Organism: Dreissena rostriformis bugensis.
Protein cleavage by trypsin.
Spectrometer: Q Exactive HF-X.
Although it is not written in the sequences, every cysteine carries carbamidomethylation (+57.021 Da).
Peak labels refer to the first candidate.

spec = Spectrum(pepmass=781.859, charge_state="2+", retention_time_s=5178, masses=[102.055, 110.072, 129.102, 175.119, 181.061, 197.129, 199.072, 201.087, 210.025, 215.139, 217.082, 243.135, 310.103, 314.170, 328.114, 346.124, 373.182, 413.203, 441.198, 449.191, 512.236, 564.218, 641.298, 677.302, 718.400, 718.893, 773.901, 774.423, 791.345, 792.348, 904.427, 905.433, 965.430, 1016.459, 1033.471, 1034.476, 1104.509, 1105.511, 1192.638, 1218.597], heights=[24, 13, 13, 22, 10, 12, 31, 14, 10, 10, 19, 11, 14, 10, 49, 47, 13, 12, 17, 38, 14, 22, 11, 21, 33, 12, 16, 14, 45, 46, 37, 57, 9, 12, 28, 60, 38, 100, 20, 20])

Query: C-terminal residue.
R (arginine).

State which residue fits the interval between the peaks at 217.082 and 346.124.
Spacing 129.042 -> glutamate (E), residue mass 129.043.

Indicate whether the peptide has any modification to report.
No modification to report.

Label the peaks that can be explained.
mz,ion
175.119,y1
449.191,y3
564.218,y4
677.302,y5
791.345,y6
904.427,y7
1033.471,y8
1104.509,y9
217.082,b2
346.124,b3
199.072,b2-H2O
328.114,b3-H2O
441.198,b4-H2O
512.236,b5-H2O
102.055,a1
201.087,internal AE
215.139,internal EI-CO
243.135,internal EI
314.170,internal EIA
792.348,y6 iso1

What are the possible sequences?
ESEIAELNLDNCR, probability 99%

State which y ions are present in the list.
y1, y3, y4, y5, y6, y7, y8 and y9.

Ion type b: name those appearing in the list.
b2 and b3.